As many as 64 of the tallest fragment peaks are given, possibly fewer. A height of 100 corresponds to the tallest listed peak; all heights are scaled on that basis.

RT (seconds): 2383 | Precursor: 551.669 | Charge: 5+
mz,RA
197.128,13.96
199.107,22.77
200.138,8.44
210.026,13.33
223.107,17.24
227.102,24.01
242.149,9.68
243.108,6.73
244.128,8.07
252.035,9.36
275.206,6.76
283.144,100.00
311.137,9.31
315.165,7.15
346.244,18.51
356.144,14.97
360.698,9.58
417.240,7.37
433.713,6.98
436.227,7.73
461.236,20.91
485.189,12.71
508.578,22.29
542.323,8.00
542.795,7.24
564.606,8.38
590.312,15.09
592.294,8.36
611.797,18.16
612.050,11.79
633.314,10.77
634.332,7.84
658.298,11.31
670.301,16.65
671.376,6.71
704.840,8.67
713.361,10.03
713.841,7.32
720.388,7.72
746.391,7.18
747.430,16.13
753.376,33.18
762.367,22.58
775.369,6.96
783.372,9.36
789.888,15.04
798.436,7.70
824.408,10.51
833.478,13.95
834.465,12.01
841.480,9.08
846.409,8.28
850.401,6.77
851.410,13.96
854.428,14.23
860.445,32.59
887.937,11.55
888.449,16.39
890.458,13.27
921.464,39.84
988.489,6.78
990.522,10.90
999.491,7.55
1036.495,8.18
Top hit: FYPEEEGKPVGIDKEDPAYEDAKK 90%
Mods: none
Formula: C124H184N28O43
Calculated mass: 2753.3072 Da
Order not fixed by the main ion series: F1-Y2, P3-K8, P9-V10, G11-I12, D13-E15, E20-D21
Interpreted peaks:
- y2, 275.206
- a2, 283.144
- b2, 311.137
- int EGK, 315.165
- y3, 346.244
- int PEE, 356.144
- y8++, 461.236
- int PEEE, 485.189
- y5, 590.312
- y16+++, 592.294
- int PEEEGK, 670.301
- y12++, 704.840
- y6, 753.376
- y14++, 789.888
- y7, 824.408
- b15-NH3++, 851.410
- y16++, 887.937
- y8, 921.464
- y9, 1036.495

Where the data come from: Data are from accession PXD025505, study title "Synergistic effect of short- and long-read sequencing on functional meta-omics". The sample: organism: human gut metagenome; material: feces; clinical group: healthy; extract: protein fraction from sequential DNA/RNA/protein extraction, in-gel tryptic digest. Digestion enzyme: trypsin. Acquired on Q Exactive HF.